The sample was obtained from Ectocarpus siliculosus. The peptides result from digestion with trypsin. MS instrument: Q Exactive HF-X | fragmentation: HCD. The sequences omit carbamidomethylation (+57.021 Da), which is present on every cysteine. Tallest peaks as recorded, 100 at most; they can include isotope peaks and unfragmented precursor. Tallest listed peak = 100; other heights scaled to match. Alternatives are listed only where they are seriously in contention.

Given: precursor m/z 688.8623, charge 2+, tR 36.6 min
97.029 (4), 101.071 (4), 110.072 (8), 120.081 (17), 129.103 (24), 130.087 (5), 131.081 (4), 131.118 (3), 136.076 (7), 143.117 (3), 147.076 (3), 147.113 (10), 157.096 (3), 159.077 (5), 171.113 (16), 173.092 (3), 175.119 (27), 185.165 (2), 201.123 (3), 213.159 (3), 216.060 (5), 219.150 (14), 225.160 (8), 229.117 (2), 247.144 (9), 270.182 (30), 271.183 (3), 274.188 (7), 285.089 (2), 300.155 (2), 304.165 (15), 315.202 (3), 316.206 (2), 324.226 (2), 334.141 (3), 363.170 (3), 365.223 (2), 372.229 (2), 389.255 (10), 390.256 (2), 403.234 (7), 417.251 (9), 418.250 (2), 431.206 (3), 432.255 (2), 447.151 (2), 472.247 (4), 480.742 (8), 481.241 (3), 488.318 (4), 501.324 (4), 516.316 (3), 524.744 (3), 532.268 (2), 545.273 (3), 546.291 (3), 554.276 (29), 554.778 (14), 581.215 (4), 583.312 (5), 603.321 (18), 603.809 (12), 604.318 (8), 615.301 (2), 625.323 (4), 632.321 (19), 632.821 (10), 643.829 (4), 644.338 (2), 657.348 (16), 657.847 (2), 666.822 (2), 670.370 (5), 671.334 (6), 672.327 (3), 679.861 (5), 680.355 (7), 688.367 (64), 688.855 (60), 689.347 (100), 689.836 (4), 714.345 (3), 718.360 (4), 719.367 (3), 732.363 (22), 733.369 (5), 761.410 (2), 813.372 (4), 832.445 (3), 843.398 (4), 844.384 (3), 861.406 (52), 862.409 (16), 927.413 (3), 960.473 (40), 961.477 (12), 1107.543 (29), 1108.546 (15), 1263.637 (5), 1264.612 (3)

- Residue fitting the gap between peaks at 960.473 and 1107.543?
  Observed difference: 147.070. Matching residue: phenylalanine (F). Residue mass: 147.068.

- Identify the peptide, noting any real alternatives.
  IGVFVEEGNKER, very high, 99%

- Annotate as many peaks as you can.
  861.406 -> y(7); 960.473 -> y(8); 270.182 -> b(3); 1107.543 -> y(9); 554.276 -> y(9)²⁺; 175.119 -> y(1); 129.103 -> int. GV-CO; 732.363 -> y(6); 632.321 -> y(11)²⁺; 603.321 -> y(5); 120.081 -> imm(F); 171.113 -> b(2); 862.409 -> y(7)+i; 304.165 -> y(2); 1108.546 -> y(9)+i; 219.150 -> int. VF-CO; 554.778 -> y(9)²⁺+i; 961.477 -> y(8)+i; 603.809 -> y(10)²⁺; 389.255 -> a(4); 632.821 -> y(11)²⁺+i; 247.144 -> int. VF; 417.251 -> b(4); 480.742 -> y(8)²⁺; 680.355 -> precursor-NH3²⁺; 403.234 -> int. GVFV; 1263.637 -> y(11); 733.369 -> y(6)+i; 679.861 -> precursor-H2O²⁺; 843.398 -> y(7)-H2O; 431.206 -> y(7)²⁺; 271.183 -> b(3)+i; 516.316 -> b(5); 481.241 -> y(8)²⁺+i; 844.384 -> y(7)-NH3; 201.123 -> int. VE-CO; 143.117 -> a(2); 157.096 -> int. GV; 545.273 -> y(9)-H2O²⁺; 418.250 -> b(4)+i; 432.255 -> y(3); 390.256 -> a(4)+i; 229.117 -> int. VE

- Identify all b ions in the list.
  b2, b3, b4 and b5.